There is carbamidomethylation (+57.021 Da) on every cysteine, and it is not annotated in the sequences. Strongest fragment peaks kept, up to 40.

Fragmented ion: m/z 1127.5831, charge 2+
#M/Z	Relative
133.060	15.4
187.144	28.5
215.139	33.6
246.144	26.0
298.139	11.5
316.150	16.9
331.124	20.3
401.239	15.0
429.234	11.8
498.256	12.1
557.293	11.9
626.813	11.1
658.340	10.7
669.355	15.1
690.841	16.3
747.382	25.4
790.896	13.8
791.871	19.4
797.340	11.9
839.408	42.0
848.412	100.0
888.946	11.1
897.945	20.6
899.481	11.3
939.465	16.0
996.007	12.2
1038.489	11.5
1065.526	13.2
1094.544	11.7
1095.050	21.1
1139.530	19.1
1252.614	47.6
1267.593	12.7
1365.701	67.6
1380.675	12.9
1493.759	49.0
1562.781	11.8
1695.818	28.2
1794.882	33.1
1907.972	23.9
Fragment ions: 133.060 y1 | 187.144 internal LT-CO | 215.139 internal LT | 246.144 y2 | 298.139 b3-H2O | 316.150 b3 | 331.124 internal QSD | 401.239 a4 | 429.234 b4 | 557.293 b5 | 626.813 b11++ | 658.340 b6 | 747.382 b13++ | 790.896 b14++ | 839.408 b15-H2O++ | 848.412 b15++ | 888.946 b16-H2O++ | 897.945 b16++ | 899.481 b8 | 996.007 b18-H2O++ | 1252.614 b11 | 1365.701 b12 | 1493.759 b13 | 1562.781 b14-H2O | 1695.818 b15 | 1794.882 b16 | 1907.972 b17
Ranking:
1) LSDLQTQLSHEIQSDVLTIN | 99%
Modified residues: none | Chemical formula: C96H160N26O36 | Bond coverage: 14 of 19 | Taxon: Homo sapiens

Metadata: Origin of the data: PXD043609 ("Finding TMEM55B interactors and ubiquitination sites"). Source organism: Homo sapiens. Adenovirus-expressed TMEM55B-WT-GFP or P66A-GFP in U2OS cells, ±300 µM NaAsO2 for 2 h; GFP-Trap immunoprecipitation, SDS-PAGE gel bands, TCEP/chloroacetamide, chymotrypsin digestion; nanoLC (Ultimate 3000) on Orbitrap Fusion Lumos; Mascot/Proteome Discoverer label-free AUC. Sample conditions: strain: U2OS; material: cells; genotype: overexpression of TMEM55B-GFP; extract: GFP immunoprecipitation, gel bands. Precursors were fragmented using HCD; instrument: Orbitrap Fusion Lumos.